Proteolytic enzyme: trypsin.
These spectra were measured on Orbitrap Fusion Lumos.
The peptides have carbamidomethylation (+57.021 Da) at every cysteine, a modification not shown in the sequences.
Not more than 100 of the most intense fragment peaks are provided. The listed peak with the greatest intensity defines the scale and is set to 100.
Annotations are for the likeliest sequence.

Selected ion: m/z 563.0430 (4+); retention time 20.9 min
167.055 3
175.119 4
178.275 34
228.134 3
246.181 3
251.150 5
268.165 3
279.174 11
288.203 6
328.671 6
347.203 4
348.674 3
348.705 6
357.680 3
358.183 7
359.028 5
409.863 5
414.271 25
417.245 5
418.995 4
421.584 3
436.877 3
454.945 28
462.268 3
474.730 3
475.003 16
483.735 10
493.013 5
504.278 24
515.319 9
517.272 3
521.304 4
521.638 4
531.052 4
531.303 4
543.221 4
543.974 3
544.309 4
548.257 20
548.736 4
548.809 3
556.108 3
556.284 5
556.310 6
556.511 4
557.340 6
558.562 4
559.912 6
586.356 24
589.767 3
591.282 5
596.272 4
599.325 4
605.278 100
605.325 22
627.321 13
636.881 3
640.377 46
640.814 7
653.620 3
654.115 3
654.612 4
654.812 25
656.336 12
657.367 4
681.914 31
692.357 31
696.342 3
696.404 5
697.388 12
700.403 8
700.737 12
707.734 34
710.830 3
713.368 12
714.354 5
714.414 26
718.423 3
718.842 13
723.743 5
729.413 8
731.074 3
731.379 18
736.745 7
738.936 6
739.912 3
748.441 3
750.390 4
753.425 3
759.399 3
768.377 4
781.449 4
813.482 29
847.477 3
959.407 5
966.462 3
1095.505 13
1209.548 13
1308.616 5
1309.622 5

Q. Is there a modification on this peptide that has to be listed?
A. Modifications to report: none.

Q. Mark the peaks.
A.
ion	m/z
y(2)	246.181
y(4)	414.271
y(5)	515.319
y(6)	586.356
y(7)	714.414
y(8)	813.482
b(2)	251.150
b(6)	750.390
b(8)	966.462
b(8)(2+)	483.735
b(9)	1095.505
b(9)(2+)	548.257
b(10)	1209.548
b(10)(2+)	605.278
b(11)	1308.616
b(11)(2+)	654.812
b(11)(3+)	436.877
b(12)(2+)	718.842
b(13)(2+)	768.377
y(7)-H2O	696.404
y(7)-NH3	697.388
y(7)-H2O(2+)	348.705
y(9)-H2O(2+)	462.268
b(8)-H2O(2+)	474.730
b(10)-H2O(2+)	596.272
int. PAV	268.165
b(11) M+1	1309.622

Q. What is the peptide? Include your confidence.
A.
1. LHERVDSEENVQVQATPAVK (99%)